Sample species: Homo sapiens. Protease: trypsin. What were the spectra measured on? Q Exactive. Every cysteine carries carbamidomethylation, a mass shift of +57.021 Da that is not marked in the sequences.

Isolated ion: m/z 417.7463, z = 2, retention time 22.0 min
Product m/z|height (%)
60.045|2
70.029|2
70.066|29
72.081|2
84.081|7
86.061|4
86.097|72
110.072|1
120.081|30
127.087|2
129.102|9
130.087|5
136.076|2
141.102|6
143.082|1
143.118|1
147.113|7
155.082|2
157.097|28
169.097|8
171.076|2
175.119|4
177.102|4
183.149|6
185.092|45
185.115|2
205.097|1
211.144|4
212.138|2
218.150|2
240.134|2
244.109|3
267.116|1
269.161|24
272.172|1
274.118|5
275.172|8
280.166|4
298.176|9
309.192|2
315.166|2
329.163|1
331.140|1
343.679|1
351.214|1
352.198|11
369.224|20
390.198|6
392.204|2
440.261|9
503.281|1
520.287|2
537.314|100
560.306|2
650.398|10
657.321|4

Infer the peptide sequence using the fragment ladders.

Precursor at m/z 417.7463 and 2+, hence neutral mass 833.478 Da.

y series, C-terminal end first, starting from the mass of water plus a proton (19.018):
y1 175.119: +156.101 = R
y2 272.172: +97.053 = P
y3 369.224: +97.052 = P
y4 440.261: +71.037 = A
y5 537.314: +97.053 = P
y6 650.398: +113.084 = L/I
MH+ - last y ion: 184.09 = maybe P + S; order not shown

From the N-terminus, the b series, with one proton (1.007) as its origin:
b2 185.092: +184.085 = maybe P + S; order not shown
b3 298.176: +113.084 = L/I

The steps fix {184.085}LPAPPR, where a mass stands for residues that they leave open. L = Leu or Ile.

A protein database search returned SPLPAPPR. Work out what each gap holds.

184.085 = SP (calculated 184.085)
The peptide's calculated mass is 833.476 Da.

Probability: 99%
Assignments:
| m/z | ion |
|---|---|
| 175.119 | y1 +R |
| 272.172 | y2 +P |
| 369.224 | y3 +P |
| 440.261 | y4 +A |
| 537.314 | y5 +P |
| 269.161 | y5^2 |
| 650.398 | y6 +L |
| 185.092 | b2 +SP |
| 298.176 | b3 +L |
| 351.214 | y3-H2O |
| 352.198 | y3-NH3 |
| 520.287 | y5-NH3 |
| 280.166 | b3-H2O |
| 60.045 | a1 |
| 157.097 | a2 |
| 141.102 | internal-PA-CO |
| 169.097 | internal-PA |
| 183.149 | internal-PL-CO |
| 211.144 | internal-PL |
| 70.066 | imm P |
| 86.097 | imm L/I |